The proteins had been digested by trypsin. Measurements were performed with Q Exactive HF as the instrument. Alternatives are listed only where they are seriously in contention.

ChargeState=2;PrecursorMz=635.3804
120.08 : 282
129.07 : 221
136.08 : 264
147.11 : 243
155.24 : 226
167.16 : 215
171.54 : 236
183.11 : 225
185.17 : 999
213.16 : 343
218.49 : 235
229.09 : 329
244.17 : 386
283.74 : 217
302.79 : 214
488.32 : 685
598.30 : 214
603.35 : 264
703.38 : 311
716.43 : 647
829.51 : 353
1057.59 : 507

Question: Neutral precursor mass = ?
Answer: A neutral mass of 1268.746 Da follows from (m/z − 1.00728) × 2.

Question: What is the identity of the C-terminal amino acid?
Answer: That is arginine (R).

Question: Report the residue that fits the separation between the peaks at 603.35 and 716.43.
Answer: The gap amounts to 113.08; the matching residue is leucine or isoleucine (L/I) at residue mass 113.08.

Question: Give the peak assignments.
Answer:
* 185.17 = a2
* 213.16 = b2
* 229.09 = NN internal
* 488.32 = y4
* 603.35 = y5
* 716.43 = y6
* 829.51 = y7
* 1057.59 = y9

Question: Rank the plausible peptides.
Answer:
- IVNNILDTIVR, secure

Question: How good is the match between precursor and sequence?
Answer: Taking 635.3799 as the calculated m/z, the error equals +0.8 ppm.

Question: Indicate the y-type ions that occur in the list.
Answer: y4, y5, y6, y7 and y9.

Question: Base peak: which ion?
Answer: The peak at m/z 185.17 belongs to a2, i.e. the first 2 residues (IV), charge 1+, minus CO.

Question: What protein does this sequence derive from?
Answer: site-specific DNA-methyltransferase (adenine-specific) (PMI3143, B4F0V6, Proteus mirabilis), residues 30 to 40.